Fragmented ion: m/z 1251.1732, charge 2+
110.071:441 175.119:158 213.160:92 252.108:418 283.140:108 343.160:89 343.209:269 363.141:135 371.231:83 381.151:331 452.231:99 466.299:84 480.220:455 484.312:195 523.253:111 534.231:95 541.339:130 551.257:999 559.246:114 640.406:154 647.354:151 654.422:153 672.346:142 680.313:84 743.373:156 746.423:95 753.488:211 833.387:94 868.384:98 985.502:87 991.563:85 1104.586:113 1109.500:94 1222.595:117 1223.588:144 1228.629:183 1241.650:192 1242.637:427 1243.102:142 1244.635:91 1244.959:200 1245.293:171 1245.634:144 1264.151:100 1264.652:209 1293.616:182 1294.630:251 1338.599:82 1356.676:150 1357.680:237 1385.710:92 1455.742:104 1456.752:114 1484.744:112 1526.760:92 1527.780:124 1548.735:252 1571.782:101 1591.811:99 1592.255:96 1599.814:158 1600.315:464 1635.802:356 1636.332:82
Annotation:
  213.160 b2
  466.299 b5-H2O
  484.312 b5
  654.422 b7
  680.313 y5
  753.488 b8
  868.384 y7
  1338.599 y12
  1484.744 y14-CH4SO
  1548.735 y14
Call: IVITGIGVISPLGNDLASTWEAM[Oxidation]K
How sure: 90%
Modifications: oxidation on M23 | Calculated monoisotopic mass: 2500.3247 Da | Explained intensity: 12% | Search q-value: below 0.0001 | From protein: 3-oxoacyl-[acyl-carrier-protein] synthase 2 (Amuc_1327, B2UKM8) | Measured neutral mass: 2500.332 Da | Stretches of unproven order: I1-V2, I3-G5, I6-G7, I9-S10, P11-L12, G13-A17, S18-T19, W20-K24
Probable second peptide in the scan: HNEVAPGQFEIAPIFESQNLAVDHNMLVMEVLR, charge 3, m/z 1249.96; its peaks: y1 175.119, b2 252.108, b3 381.151, b4 480.220, b5 551.257, y5 647.354, y6 746.423, b8 833.387, y9 1104.586, b10 1109.500, y10 1241.650, b12 1293.616, y11 1356.676, y12 1455.742

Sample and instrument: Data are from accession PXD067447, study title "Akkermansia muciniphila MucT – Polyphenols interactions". Sample source (organism): Akkermansia muciniphila ATCC BAA-835. Conditions of this sample: strain: MucT (ATCC BAA-835); material: cells; medium: basal medium; treatment: vehicle control; time: 21 h. Proteins were cut into peptides with trypsin. These are HCD spectra acquired on Orbitrap Exploris 480.